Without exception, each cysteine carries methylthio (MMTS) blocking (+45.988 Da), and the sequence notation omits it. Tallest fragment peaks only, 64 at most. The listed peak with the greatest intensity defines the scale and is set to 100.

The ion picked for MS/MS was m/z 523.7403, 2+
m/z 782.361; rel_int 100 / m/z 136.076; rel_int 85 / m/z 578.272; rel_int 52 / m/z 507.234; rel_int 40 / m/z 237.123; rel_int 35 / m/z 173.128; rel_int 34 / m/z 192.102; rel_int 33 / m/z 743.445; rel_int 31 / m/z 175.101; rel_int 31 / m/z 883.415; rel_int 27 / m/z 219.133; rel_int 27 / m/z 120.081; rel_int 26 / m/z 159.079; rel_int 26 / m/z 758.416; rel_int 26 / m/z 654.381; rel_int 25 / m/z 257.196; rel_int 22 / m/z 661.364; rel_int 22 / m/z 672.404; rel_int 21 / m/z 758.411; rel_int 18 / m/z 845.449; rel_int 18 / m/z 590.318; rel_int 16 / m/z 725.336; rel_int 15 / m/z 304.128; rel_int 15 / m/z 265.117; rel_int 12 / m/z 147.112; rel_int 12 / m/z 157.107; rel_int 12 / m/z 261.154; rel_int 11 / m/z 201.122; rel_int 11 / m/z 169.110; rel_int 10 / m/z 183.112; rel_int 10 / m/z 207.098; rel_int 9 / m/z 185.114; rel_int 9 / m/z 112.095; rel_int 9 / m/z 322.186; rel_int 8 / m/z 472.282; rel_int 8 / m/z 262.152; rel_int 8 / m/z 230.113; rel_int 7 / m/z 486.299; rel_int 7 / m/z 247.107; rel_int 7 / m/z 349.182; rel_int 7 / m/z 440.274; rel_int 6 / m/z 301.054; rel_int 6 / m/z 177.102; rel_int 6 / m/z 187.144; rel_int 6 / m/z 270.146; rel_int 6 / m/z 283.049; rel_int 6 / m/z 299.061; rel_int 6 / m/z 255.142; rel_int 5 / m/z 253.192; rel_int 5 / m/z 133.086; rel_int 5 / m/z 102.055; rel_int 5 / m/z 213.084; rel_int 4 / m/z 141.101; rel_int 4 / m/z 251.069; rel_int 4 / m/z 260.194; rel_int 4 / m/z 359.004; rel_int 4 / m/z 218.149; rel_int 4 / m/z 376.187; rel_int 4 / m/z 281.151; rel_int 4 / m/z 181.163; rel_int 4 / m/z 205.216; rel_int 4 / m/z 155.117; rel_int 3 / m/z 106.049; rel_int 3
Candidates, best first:
1. YTGFAGSMGR, probability 99%
Modified residues: none; Monoisotopic mass: 1045.4651 Da; Backbone bonds with an ion: 5 of 9; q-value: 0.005; Protein: Lectin-like protein At1g53070 (At1g53070, Q9LNN2); Position in protein: 249-258; Protein's organism: Arabidopsis thaliana; Residues whose order the peaks leave open: G6-R10
Peak labels: imm. F at 120.081; imm. Y at 136.076; y1-H2O at 157.107; a2 at 237.123; b2-H2O at 247.107; b2 at 265.117; b3-H2O at 304.128; y5 at 507.234; y6 at 578.272; y7 at 725.336; y8 at 782.361; y9 at 883.415

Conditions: Origin (species): Arabidopsis thaliana. The sample: extract: anti-GFP immunoprecipitation. The protease here was trypsin. MS/MS acquired on Orbitrap Exploris 480.